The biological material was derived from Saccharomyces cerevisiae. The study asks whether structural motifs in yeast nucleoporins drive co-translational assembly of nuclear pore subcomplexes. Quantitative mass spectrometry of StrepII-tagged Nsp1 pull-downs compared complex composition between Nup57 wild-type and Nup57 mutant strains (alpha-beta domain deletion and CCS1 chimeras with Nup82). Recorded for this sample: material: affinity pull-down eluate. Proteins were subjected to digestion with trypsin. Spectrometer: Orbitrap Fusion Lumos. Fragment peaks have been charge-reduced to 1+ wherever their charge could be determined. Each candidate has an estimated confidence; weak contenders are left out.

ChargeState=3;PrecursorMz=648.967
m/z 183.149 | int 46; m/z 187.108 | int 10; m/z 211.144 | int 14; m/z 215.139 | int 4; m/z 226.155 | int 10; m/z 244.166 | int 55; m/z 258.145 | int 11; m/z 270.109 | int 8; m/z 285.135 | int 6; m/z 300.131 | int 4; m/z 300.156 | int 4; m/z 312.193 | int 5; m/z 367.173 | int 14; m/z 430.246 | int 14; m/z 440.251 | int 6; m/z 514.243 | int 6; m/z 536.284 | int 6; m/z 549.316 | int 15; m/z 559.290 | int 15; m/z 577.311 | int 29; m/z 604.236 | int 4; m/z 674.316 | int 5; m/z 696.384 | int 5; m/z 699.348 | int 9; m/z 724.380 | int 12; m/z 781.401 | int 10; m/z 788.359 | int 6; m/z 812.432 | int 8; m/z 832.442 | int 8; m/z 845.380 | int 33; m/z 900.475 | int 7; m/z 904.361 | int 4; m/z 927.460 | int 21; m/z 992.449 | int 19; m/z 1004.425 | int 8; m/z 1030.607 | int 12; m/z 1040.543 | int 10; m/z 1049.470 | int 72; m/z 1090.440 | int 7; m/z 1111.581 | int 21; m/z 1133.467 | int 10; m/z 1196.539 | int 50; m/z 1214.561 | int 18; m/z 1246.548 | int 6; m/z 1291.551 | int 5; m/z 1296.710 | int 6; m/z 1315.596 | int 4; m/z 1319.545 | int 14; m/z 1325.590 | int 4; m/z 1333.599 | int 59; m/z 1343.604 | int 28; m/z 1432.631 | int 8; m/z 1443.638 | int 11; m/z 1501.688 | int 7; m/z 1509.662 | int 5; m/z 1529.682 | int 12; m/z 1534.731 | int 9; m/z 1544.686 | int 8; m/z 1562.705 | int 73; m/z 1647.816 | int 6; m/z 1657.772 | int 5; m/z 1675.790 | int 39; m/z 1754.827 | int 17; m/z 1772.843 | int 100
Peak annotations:
y15: 1772.843
y13: 1562.705
y9: 1049.470
y11: 1333.599
y2: 244.166
y10: 1196.539
int. PI-CO: 183.149
y14: 1675.790
y7: 845.380
int. PITQH: 577.311
y8: 992.449
y15-H2O: 1754.827
y4: 559.290
y3: 430.246
int. TQH: 367.173
int. PI: 211.144
int. PITQHF: 724.380
y12-H2O: 1443.638
y2-H2O: 226.155
b3: 270.109
y13-H2O: 1544.686
y6: 788.359
int. TQHF: 514.243
int. PITQ: 440.251
int. HF: 285.135
y14-H2O: 1657.772
y5: 674.316
int. PIT: 312.193
int. IT: 215.139
y11-H2O: 1315.596
Matches:
1. GDPITQHFGFGNDEWPK 0.99
Mods: none
Calculated mass: 1943.8802 Da
Share of listed intensity explained: 70%
Bond coverage: 13 of 16
Order not fixed by the main ion series: G1-D2, T5-Q6, P16-K17